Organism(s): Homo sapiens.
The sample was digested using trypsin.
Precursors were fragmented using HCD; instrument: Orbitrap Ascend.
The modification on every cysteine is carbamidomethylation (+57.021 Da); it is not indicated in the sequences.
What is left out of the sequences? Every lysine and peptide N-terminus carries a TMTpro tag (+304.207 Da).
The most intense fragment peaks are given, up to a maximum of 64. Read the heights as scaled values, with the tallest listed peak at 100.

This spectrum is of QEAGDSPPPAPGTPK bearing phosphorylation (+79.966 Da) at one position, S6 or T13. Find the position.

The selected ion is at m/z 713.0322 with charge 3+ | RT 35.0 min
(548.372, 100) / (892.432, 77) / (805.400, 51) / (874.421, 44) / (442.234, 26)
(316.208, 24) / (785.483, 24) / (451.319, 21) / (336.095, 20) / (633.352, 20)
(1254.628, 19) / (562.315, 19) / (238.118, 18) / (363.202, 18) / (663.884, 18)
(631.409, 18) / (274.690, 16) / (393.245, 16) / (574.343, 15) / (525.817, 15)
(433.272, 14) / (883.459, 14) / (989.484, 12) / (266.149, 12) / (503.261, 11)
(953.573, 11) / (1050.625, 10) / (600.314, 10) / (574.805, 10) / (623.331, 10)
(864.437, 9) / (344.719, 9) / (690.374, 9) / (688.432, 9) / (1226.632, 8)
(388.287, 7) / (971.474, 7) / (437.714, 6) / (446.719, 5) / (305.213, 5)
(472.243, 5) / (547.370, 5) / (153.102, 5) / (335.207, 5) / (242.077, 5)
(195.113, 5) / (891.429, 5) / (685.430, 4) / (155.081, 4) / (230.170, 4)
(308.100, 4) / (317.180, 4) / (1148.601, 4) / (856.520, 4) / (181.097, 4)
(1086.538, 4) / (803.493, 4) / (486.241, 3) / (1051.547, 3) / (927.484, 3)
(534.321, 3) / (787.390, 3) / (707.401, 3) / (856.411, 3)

The modification is assigned to T13: QEAGDSPPPAPGT[Phospho]PK. There is a fit between y5^2 at 442.234, b6 at 892.432 and b10 at 1254.628 and T13, and none between y5^2 at 442.234, b6 at 892.432 and b10 at 1254.628 and S6.

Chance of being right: 0.99
Peaks accounted for: 155.08 (int(PG)), 195.11 (int(PP)), 266.15 (int(PPA)), 274.69 (y2^2), 305.21 (cleaved tag), 316.21 (y3-H3PO4^2), 336.10 (int(PGT[Phospho])), 344.72 (y4-H3PO4^2), 363.20 (int(PPPA)), 393.25 (y5-H3PO4^2), 433.27 (b1), 442.23 (y5^2), 451.32 (y1), 525.82 (y8-H3PO4^2), 534.32 (a2), 548.37 (y2), 562.32 (b2), 574.34 (y9-H3PO4^2), 574.81 (y8^2), 623.33 (y9^2), 631.41 (y3-H3PO4), 633.35 (b3), 688.43 (y4-H3PO4), 690.37 (b4), 785.48 (y5-H3PO4), 787.39 (b5-H2O), 805.40 (b5), 856.52 (y6-H3PO4), 864.44 (a6), 874.42 (b6-H2O), 883.46 (y5), 892.43 (b6), 953.57 (y7-H3PO4), 971.47 (b7-H2O), 989.48 (b7), 1050.63 (y8-H3PO4), 1051.55 (y7), 1086.54 (b8), 1148.60 (y8), 1226.63 (a10), 1254.63 (b10)